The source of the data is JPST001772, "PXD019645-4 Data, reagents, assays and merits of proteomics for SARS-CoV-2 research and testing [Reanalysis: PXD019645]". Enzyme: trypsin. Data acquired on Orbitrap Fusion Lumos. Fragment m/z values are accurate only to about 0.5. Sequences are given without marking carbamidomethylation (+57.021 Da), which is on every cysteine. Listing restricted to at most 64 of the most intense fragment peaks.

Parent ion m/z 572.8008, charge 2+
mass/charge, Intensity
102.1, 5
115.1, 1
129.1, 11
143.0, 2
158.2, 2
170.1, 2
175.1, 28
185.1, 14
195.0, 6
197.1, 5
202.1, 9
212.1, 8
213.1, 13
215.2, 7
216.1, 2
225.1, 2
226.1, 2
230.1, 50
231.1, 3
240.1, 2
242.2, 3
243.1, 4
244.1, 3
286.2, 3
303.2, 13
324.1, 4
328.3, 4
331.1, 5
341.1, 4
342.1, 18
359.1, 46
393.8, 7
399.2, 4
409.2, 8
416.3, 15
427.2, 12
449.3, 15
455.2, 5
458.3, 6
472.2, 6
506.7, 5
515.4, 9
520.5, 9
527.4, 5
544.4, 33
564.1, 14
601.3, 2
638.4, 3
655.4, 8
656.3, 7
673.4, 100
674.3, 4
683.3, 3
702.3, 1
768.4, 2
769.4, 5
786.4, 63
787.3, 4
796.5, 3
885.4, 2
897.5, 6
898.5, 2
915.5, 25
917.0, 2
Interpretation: DNEIEQLKR - 99%
Molecular formula: C47H81N15O18
Calculated mass: 1143.5884 Da
Precursor error: -1.2 ppm
Intensity explained: 78%
Cleavages seen: 8 of 8
Measured neutral mass: 1143.587 Da
Fragment assignments: y1 = 175.1 | a2 = 202.1 | b2-H2O = 212.1 | b2-NH3 = 213.1 | b2 = 230.1 | y2-NH3 = 286.2 | y2 = 303.2 | a3 = 331.1 | b3-H2O = 341.1 | b3-NH3 = 342.1 | b3 = 359.1 | y6^2+ = 393.8 | y3 = 416.3 | y7-H2O^2+ = 449.3 | b4-NH3 = 455.2 | y7^2+ = 458.3 | b4 = 472.2 | y8^2+ = 515.4 | y4-NH3 = 527.4 | y4 = 544.4 | precursor-H2O^2+ = 564.1 | b5 = 601.3 | y5-H2O = 655.4 | y5 = 673.4 | y5 13C = 674.3 | y6-H2O = 768.4 | y6-NH3 = 769.4 | y6 = 786.4 | y6 13C = 787.3 | y7-H2O = 897.5 | y7 = 915.5